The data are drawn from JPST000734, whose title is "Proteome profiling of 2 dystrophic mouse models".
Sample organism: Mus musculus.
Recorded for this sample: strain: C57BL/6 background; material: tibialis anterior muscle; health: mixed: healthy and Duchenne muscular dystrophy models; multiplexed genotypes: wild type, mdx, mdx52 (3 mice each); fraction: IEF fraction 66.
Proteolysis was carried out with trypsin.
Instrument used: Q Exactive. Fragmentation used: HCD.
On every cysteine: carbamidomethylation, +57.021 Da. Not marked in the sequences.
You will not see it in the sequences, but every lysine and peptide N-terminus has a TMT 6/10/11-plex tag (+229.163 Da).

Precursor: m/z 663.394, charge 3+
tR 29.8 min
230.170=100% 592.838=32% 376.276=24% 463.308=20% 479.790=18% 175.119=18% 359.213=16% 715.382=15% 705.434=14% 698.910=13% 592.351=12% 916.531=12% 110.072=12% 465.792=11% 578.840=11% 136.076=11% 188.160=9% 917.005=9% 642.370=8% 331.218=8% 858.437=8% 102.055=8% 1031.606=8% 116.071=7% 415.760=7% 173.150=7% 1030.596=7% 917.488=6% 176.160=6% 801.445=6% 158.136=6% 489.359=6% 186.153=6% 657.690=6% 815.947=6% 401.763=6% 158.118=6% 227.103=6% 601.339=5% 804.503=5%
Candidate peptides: {"ENKQPEVLESK": "99%"}
Backbone bonds with an ion: 8 of 10; Protein: Caspase activity and apoptosis inhibitor 1 (Caap1, Q8VDY9); Protein's organism: Mus musculus; Order not fixed by the main ion series: N2-K3, P5-E6
Identified fragments: tag ion at 230.170, b6^2+ at 592.838, y1 at 376.276, y2 at 463.308, b4^2+ at 479.790, b1 at 359.213, y4 at 705.434, b8^2+ at 698.910, y3 at 592.351, b7^2+ at 642.370, a1 at 331.218, immonium E at 102.055, y7 isotope at 1031.606, b3^2+ at 415.760, y7 at 1030.596, y5 at 804.503